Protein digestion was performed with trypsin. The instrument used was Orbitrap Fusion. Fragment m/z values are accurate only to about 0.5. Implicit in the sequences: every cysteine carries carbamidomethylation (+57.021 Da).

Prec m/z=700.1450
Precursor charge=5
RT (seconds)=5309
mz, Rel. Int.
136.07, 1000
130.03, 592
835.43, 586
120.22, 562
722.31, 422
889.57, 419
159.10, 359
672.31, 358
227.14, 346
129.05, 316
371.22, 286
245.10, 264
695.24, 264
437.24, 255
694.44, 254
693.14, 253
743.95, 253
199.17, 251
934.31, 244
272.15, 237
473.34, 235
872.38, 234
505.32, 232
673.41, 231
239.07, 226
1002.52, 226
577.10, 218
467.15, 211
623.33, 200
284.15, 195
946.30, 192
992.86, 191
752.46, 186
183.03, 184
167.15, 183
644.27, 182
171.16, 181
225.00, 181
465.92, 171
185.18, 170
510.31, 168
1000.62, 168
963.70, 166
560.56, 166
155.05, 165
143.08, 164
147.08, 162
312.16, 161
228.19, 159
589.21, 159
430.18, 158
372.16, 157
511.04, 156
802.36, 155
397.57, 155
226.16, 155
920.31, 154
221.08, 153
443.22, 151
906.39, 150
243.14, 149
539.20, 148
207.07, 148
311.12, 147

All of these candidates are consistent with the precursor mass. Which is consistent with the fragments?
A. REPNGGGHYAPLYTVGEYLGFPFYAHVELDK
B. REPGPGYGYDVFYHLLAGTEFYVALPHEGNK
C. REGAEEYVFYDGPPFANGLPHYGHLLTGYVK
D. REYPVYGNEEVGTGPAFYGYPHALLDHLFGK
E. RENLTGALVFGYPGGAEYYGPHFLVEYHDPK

REGAEEYVFYDGPPFANGLPHYGHLLTGYVK, labeled C.

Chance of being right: 0.99
Fragment ions: 147.08 [y1 +K]; 992.86 [y18 2+]; 272.15 [b5 2+]; 672.31 [b6 +E]; 934.31 [b8 +YV]; 1000.62 [b18 2+]; 129.05 [a1 or y1-H2O]; 644.27 [a6 or y11 2+]; 835.43 [b7 or y15 2+]; 120.22 [immonium F]; 136.07 [immonium Y]